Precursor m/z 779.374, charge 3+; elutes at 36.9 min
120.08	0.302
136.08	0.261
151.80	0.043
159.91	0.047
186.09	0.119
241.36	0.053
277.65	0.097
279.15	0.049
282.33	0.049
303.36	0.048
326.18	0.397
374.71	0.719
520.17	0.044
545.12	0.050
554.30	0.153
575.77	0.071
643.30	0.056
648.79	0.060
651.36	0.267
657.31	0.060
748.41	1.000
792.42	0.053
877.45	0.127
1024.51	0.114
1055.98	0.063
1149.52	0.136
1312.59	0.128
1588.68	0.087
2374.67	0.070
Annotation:
y5 554.30
y5++ 277.65
y6 +P 651.36
y6++ 326.18
y7 +P 748.41
y7++ 374.71
y8 +E 877.45
y9 +F 1024.51
b2 +AN 186.09
b10 1149.52
b11 +Y 1312.59
b13 +FE 1588.68
immonium F 120.08
immonium Y 136.08
Proposed sequence: ANLNIHQENDYFEPPPNAPR - 90%
PTMs: none; Chemical formula: C103H150N30O33; Explained intensity: 83%; Cleavages seen: 7 of 19; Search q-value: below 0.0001; Protein: Ig-like domain-containing protein (igcm-3, A0A8S4QC16); Protein positions: 546-565; Precursor neutral mass: 2335.100 Da; Residues the ladder does not order: A1-N2, L3-D10, P16-R20

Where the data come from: Sample: Caenorhabditis elegans. Sample conditions: material: embryos; treatment: heat stress (26 °C); extract: GFP-Trap immunoprecipitation. Enzyme used for proteolysis: trypsin. Peptides were fragmented with HCD and the spectra were recorded on Orbitrap Exploris 480.